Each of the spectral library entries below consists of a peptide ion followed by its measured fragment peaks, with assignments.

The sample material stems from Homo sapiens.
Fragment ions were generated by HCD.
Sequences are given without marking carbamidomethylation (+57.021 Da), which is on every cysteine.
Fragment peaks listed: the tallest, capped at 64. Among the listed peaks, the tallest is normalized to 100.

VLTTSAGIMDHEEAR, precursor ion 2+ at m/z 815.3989
130.086[6]
159.076[5] (SA internal)
171.076[5]
175.108[9] (TT-28 internal)
175.119[19] (y1)
185.092[14] (TT-18 internal)
185.165[65] (a2)
197.128[4] (LT-18 internal)
203.103[9] (TT internal)
213.160[53] (b2)
215.139[9] (LT internal)
216.098[5] (SAG internal)
242.114[5]
246.156[25] (y2)
254.113[9]
254.150[6]
260.107[4]
270.181[6]
272.124[12]
296.197[13] (b3-18)
298.176[6]
314.208[14] (b3)
315.166[5]
317.146[5] (TSAG internal)
343.161[9]
353.219[5]
375.199[12] (y3)
379.234[5]
397.245[7] (b4-18)
399.152[5]
400.183[5]
444.187[4] (y7(2+))
466.266[5]
484.277[6] (b5-18)
504.241[11] (y4)
513.269[5]
529.240[7] (y9(2+))
537.220[4]
558.781[8]
564.759[8] (y10(2+))
608.274[13] (y11(2+))
612.338[5] (b7-18)
641.300[100] (y5)
658.800[9] (y12(2+))
709.326[6] (y13(2+))
709.827[6] (y13(2+) 13C)
756.328[25] (y6)
766.366[4]
773.423[4]
799.399[7]
812.331[5]
883.369[4]
887.367[62] (y7)
1000.455[15] (y8)
1057.473[83] (y9)
1115.553[10]
1116.559[11]
1128.508[46] (y10)
1197.544[6]
1198.537[6]
1215.542[53] (y11)
1316.590[35] (y12)
1400.642[7]
1417.640[36] (y13)
Estimated confidence: 0.99

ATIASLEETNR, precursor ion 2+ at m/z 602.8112
129.102[6]
130.086[2]
136.075[3]
145.097[10] (a2)
147.113[3]
155.081[6] (b2-18)
157.133[7] (IA-28 internal)
173.092[16] (b2)
173.128[3] (SL-28 internal)
175.119[8] (y1)
185.128[9] (IA internal)
187.144[3] (TI-28 internal)
197.128[2] (TI-18 internal)
201.123[2] (SL internal)
215.139[7] (TI internal)
223.145[2]
240.097[2]
240.170[3]
241.155[2]
243.134[2] (LE internal)
253.093[7]
254.148[3] (IAS-18 internal)
268.165[49] (b3-18)
272.161[3] (IAS internal)
286.176[20] (b3)
289.163[3] (y2)
294.953[2]
304.163[2]
313.025[2]
313.152[2]
330.113[2]
355.197[3]
357.213[8] (b4)
384.104[2]
390.210[10] (y3)
405.231[5]
408.224[3]
415.702[3] (y7-18(2+))
426.233[8] (b5-18)
443.740[2]
450.267[3]
468.277[2]
481.160[7]
503.769[3]
507.757[2]
519.251[23] (y4)
577.975[2]
607.275[3]
615.319[2]
627.380[9]
630.286[3] (y5-18)
648.295[47] (y5)
678.313[2]
761.378[34] (y6)
769.671[2]
778.355[2]
830.396[7] (y7-18)
844.497[2]
848.410[100] (y7)
850.401[2]
901.436[9] (y8-18)
919.447[88] (y8)
1006.532[6]
1032.529[20] (y9)
Estimated confidence: 0.99